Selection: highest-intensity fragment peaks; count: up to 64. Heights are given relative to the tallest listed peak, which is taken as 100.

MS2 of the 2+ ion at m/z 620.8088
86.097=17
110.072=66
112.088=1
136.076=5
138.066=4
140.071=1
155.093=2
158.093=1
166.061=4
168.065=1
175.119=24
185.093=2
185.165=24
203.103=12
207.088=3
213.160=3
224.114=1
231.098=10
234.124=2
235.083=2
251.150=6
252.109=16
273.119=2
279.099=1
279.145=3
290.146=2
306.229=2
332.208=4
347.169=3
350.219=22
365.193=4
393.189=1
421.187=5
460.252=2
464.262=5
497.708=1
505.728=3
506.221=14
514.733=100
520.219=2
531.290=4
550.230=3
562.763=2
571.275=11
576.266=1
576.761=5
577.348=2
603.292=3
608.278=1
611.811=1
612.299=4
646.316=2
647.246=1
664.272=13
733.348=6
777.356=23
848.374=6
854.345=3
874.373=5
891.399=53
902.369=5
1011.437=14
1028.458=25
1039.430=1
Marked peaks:
* 514.733 = y_8(2+)
* 110.072 = Imm-H
* 891.399 = y_7
* 1028.458 = y_8
* 185.165 = a_2
* 175.119 = y_1
* 777.356 = y_6
* 350.219 = b_3
* 86.097 = Imm-L/I
* 252.109 = internal HN
* 1011.437 = y_8-NH3
* 506.221 = y_8-NH3(2+)
* 664.272 = y_5
* 571.275 = y_9(2+)
* 251.150 = internal IH
* 464.262 = b_4
* 874.373 = y_7-NH3
* 421.187 = y_3
* 332.208 = b_3-H2O
* 612.299 = precursor-NH3(2+)
* 365.193 = internal IHN
* 505.728 = y_8-H2O(2+)
* 550.230 = y_4
* 213.160 = b_2
* 290.146 = y_2
* 562.763 = y_9-NH3(2+)
* 273.119 = y_2-NH3
* 577.348 = b_5
* 224.114 = internal HN-CO
* 112.088 = Imm-R-NH3
* 647.246 = y_5-NH3
* 158.093 = y_1-NH3
Suggested sequence: VIHNLNEMDR
Reliability: 99%
Modifications: none; Calculated mass: 1239.6030 Da; Explained intensity: 82%; Bond coverage: 9 of 9; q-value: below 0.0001; Protein match: Phosphoenolpyruvate synthase (ppsA, A0A6L9JID2); Organism: Photorhabdus laumondii; Observed mass: 1239.603 Da

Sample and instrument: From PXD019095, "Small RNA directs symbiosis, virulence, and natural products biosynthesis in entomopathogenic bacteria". The sample was obtained from Photorhabdus laumondii. Cell pellets lysed in deoxycholate buffer, reduced with TCEP, alkylated with chloroacetamide, trypsin digested, desalted on C18 spin columns; nanoLC C18 30 min gradient on Q Exactive Plus, label-free quantification. The protease used was trypsin.